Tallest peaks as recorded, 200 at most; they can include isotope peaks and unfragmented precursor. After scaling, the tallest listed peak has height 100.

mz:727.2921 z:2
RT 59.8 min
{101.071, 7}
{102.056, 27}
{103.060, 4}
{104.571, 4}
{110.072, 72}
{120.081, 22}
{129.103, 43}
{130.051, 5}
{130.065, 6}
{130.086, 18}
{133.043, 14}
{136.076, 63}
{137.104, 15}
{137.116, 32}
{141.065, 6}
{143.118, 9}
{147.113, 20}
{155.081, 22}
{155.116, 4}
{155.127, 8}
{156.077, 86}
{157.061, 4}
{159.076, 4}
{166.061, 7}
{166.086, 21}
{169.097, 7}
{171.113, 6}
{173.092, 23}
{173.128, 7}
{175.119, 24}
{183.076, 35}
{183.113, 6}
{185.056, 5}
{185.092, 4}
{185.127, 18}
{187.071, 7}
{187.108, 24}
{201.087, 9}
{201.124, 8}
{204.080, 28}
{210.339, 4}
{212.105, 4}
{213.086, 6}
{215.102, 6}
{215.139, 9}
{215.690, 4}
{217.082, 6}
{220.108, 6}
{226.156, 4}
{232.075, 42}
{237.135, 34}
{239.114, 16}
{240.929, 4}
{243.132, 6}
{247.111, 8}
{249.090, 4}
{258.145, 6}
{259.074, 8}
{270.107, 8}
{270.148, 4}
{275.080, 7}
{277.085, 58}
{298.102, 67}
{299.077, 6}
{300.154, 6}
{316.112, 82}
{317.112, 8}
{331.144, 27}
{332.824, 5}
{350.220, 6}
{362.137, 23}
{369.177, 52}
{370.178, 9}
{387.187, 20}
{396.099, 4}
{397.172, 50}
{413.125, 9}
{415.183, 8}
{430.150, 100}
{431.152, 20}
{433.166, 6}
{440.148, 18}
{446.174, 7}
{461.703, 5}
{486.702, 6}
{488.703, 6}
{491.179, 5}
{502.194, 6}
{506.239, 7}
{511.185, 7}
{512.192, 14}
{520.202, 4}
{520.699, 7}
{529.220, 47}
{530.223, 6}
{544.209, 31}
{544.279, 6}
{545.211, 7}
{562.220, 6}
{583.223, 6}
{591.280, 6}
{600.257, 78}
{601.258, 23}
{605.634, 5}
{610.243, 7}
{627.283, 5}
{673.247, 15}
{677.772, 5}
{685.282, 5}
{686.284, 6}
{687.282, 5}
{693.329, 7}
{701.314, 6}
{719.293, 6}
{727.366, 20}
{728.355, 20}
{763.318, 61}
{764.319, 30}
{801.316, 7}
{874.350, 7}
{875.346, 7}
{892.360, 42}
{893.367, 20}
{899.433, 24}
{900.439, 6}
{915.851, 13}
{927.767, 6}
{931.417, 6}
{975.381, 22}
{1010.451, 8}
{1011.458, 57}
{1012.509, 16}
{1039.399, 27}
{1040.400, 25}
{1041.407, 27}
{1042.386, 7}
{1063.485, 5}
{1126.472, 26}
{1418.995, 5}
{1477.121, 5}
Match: EADVM[+15.9949]EYAVNC[+57.0215]H, 99%
Molecular formula: C59H88N16O23S2
Theoretical neutral mass: 1452.5650 Da
Matched intensity: 57%
Protein match: Phosphatidylserine synthase 1 (PTDSS1, P48651)
Residues: 143-154
Organism: Homo sapiens
Precursor neutral mass: 1452.570 Da
Residues the ladder does not order: E1-A2, N10-C11
Identified fragments:
156.077  y1
430.150  y3
529.220  y4
600.257  y5
763.318  y6
892.360  y7
1039.399  y8
520.202  y8^2+
201.087  b2
316.112  b3
415.183  b4
562.220  b5
413.125  y3-NH3
512.192  y4-NH3
874.350  y7-H2O
183.076  b2-H2O
298.102  b3-H2O
397.172  b4-H2O
544.209  b5-H2O
673.247  b6-H2O
102.056  a1
173.092  a2
387.187  a4
143.118  internal AV-CO
159.076  internal AD-CO
171.113  internal AV
187.071  internal AD
187.108  internal DV-CO
215.102  internal DV
247.111  internal VM[+15.9949]
249.090  internal M[+15.9949]E-CO
259.074  internal M[+15.9949]E-H2O
275.080  internal NC[+57.0215]
277.085  internal M[+15.9949]E
362.137  internal DVM[+15.9949]
440.148  internal M[+15.9949]EY
491.179  internal DVM[+15.9949]E
511.185  internal M[+15.9949]EYA
110.072  Imm-H
133.043  Imm-C(cam)
136.076  Imm-Y
103.060  a1 13C
317.112  b3 13C
431.152  y3 13C
530.223  y4 13C
545.211  b5-H2O 13C
601.258  y5 13C
764.319  y6 13C
893.367  y7 13C
1040.400  y8 13C
1041.407  y8 13C2

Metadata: Biological source: Homo sapiens. Recorded for this sample: material: formalin-fixed paraffin-embedded tumor tissue; clinical group: diffuse large B-cell lymphoma; mixed: patient tumor and super-SILAC cell line standard; extract: tryptic peptides, strong anion exchange fractionation. These are HCD spectra.